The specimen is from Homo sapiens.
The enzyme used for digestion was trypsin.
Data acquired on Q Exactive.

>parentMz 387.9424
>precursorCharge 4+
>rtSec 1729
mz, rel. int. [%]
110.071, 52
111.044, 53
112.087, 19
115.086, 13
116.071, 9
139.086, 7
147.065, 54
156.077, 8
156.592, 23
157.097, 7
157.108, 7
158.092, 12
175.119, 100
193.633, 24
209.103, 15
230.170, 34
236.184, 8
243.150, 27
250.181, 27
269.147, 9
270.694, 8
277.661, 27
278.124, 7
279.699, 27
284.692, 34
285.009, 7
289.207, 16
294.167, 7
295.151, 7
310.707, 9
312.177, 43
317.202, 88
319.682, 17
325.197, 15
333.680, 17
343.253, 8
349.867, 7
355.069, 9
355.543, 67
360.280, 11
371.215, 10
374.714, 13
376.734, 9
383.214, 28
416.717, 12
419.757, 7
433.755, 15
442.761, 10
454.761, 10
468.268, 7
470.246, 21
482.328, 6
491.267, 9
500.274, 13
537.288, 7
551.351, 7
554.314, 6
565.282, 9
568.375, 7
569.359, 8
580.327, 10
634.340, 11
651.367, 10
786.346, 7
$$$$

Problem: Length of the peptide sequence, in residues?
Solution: Length: 11 residues.

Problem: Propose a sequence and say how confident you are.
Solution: [TMT6plex]-LRS[Phospho]PSNDSAHR (high, 98%)

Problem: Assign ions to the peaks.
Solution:
Imm-H	110.071
Imm-R-NH3	112.087
y2 2+	156.592
y1-H2O	157.108
y1-NH3	158.092
y1	175.119
tag ion	230.170
b2 2+	250.181
b3-H3PO4 2+	284.692
y2-H2O	294.167
y2-NH3	295.151
y2	312.177
b3 2+	333.680
b1	343.253
b5-H3PO4 2+	376.734
y3	383.214
b5-H2O 2+	416.717
b6-H3PO4 2+	433.755
y4	470.246
b2-NH3	482.328
b7-H3PO4 2+	491.267
b3-H3PO4	568.375
y7	786.346

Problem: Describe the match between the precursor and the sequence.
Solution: The expected m/z is 387.9425, making the error -0.2 ppm.

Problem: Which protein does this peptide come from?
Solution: Zinc finger CCCH domain-containing protein 13 (ZC3H13, Q5T200), residues 1206 to 1216.

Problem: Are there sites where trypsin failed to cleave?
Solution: Cleavage was missed after R2, for a total of 1.